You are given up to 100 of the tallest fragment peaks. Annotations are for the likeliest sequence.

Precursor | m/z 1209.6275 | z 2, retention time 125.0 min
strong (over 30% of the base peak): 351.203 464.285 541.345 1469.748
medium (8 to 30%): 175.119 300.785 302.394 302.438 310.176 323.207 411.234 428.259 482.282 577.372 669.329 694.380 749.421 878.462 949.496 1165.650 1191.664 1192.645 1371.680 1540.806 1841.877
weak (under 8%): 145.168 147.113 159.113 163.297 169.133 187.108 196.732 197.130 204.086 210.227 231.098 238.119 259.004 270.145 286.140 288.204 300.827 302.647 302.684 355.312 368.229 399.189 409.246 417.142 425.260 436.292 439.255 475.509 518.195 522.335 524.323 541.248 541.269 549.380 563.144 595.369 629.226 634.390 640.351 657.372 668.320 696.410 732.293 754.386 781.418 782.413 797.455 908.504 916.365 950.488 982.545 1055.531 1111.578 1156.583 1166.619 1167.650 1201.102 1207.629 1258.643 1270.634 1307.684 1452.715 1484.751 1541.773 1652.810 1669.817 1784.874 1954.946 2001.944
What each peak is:
175.119 → y1+ +R
288.204 → y2+ +I
425.260 → y3+ +H
482.282 → y4+ +G
595.369 → y5+ +I
696.410 → y6+ +T
797.455 → y7+ +T
982.545 → y9+ +AN
1111.578 → y10+ +E
1258.643 → y11+ +F
1469.748 → y13+ +PN
1540.806 → y14+ +A
1669.817 → y15+ +E
1784.874 → y16+ +D
1841.877 → y17+ +G
1954.946 → y18+ +L
238.119 → b3+ +(+26)-PGG
351.203 → b4+ +L
464.285 → b5+ +L
577.372 → b6+ +L
634.390 → b7+ +G
749.421 → b8+ +D
878.462 → b9+ +E
949.496 → b10+ +A
1307.684 → b13+ +PNF
1452.715 → y13-NH3+
1652.810 → y15-NH3+
323.207 → a4+
436.292 → a5+
1201.102 → parent-NH3++
286.140 → internal-LGD
Interpretation: (+26)-PGGLLLGDEAPNFEANTTIGHIR, very likely
Mods: an acetaldehyde adduct on the N-terminus; Calculated monoisotopic mass: 2417.2339 Da; Mass error: +2.7 ppm; Bond coverage: 18 of 22; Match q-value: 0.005; Protein match: Peroxiredoxin-6 (Prdx6, O35244); Location: 2-24; Neutral mass: 2417.240 Da; Order not fixed by the main ion series: P1-G3, P11-N12, A15-N16

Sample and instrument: This one is from Rattus norvegicus. Recorded for this sample: strain: Sprague-Dawley; material: liver; treatment: disulfiram; dose: 100 mg/kg body weight; medium: standard diet; time: 12 weeks. Peptides were produced with trypsin as the protease. Precursors were fragmented using HCD; instrument: Q Exactive.